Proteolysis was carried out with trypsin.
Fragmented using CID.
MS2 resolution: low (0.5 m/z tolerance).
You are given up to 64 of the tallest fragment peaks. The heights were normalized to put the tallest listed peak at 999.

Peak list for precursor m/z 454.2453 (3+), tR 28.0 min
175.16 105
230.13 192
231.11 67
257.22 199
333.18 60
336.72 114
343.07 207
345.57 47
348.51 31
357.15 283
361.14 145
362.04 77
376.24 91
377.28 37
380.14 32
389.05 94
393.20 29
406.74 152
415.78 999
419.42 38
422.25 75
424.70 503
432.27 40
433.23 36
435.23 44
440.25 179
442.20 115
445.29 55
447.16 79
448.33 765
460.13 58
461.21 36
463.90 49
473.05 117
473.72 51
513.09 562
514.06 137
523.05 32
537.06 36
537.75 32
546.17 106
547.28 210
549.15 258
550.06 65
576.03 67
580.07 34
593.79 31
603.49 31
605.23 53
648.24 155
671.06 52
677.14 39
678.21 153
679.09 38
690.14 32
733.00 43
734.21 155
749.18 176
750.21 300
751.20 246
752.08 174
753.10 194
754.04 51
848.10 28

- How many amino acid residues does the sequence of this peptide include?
  It has 12 residues.

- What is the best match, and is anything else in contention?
  [+229.1629]-AC[+57.0215]ASASAPAGLR
Assignment confidence: probable

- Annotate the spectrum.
  175.16 → y1
257.22 → y5++
389.05 → b6++
424.70 → b7++
448.33 → p-H2O+++
513.09 → y5
514.06 → y5 iso1